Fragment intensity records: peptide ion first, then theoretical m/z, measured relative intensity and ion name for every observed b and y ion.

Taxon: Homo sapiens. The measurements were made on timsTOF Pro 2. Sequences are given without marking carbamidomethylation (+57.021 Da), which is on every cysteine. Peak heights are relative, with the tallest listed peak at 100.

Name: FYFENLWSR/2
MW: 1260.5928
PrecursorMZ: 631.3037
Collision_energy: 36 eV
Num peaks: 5
561.31 63 y4
675.36 65 y5
804.40 88 y6
951.47 100 y7
1114.53 91 y8

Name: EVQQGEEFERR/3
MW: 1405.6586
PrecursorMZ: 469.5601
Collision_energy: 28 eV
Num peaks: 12
304.17 45 y4^2
331.22 35 y2
368.69 74 y5^2
433.21 41 y6^2
460.26 30 y3
461.72 42 y7^2
525.75 84 y8^2
589.78 100 y9^2
639.32 23 y10^2
671.30 27 b6
736.37 26 y5
800.34 9 b7

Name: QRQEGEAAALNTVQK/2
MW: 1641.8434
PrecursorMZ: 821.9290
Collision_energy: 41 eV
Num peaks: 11
475.29 83 y4
728.33 100 b6
799.37 74 b7
844.49 83 y8
870.41 29 b8
915.53 80 y9
941.44 99 b9
1054.53 20 b10
1168.57 72 b11
1269.62 71 b12
1368.69 71 b13

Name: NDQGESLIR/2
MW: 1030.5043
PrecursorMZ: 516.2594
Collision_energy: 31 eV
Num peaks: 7
358.14 57 b3
401.29 68 y3
488.32 100 y4
617.36 83 y5
674.38 100 y6
802.44 50 y7
917.47 77 y8

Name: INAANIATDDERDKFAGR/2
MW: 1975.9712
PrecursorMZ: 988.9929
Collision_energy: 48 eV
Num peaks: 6
578.34 69 y5
668.37 87 b7
978.51 65 y8
999.47 75 b10
1128.52 100 b11
1399.64 49 b13

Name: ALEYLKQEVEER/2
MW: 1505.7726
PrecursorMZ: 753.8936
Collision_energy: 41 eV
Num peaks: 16
314.17 68 b3
433.20 83 y3
477.23 94 b4
532.27 27 y4
590.32 89 b5
661.32 48 y5
718.41 11 b6
789.37 90 y6
846.47 62 b7
917.47 81 y7
975.51 100 b8
1030.55 80 y8
1074.58 82 b9
1193.62 38 y9
1203.63 62 b10
1322.66 72 y10

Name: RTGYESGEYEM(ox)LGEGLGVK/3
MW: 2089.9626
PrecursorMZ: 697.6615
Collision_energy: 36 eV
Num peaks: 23
315.18 41 b3
460.25 42 y9^2
473.31 54 y5
478.24 69 b4
522.23 68 b9^2
524.77 48 y10^2
586.75 53 b10^2
602.35 37 y6
606.30 52 y11^2
607.28 100 b5
659.37 80 y7
660.26 30 b11^2
694.32 37 b6
745.32 50 b13^2
751.34 75 b7
772.46 75 y8
880.38 41 b8
919.49 54 y9
1043.44 55 b9
1048.53 28 y10
1172.49 25 b10
1211.60 13 y11
1319.52 21 b11

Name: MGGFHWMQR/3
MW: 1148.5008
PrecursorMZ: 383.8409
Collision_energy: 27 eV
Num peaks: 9
303.18 93 y2
379.18 88 y5^2
393.16 59 b4
434.22 64 y3
481.23 100 y7^2
509.74 65 y8^2
620.30 79 y4
757.36 41 y5
961.45 34 y7

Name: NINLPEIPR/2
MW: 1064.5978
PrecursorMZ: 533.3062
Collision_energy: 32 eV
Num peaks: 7
342.18 56 b3
455.26 23 b4
514.30 19 y4
611.35 100 y5
724.44 26 y6
838.48 59 y7
951.56 18 y8

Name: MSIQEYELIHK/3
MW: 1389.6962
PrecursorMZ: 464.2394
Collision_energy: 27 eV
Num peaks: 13
284.17 60 y2
397.26 54 y3
460.22 41 b4
510.34 38 y4
530.28 65 y8^2
586.82 33 y9^2
589.27 16 b5
622.80 79 b10^2
630.34 100 y10^2
639.38 44 y5
802.45 7 y6
931.49 29 y7
1059.55 8 y8

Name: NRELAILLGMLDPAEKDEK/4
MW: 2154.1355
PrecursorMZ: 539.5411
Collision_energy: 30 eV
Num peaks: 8
391.18 71 y3
400.19 54 b3
513.28 100 b4
584.32 82 b5
673.34 65 y12^2
697.40 82 b6
816.41 45 y7
931.44 84 y8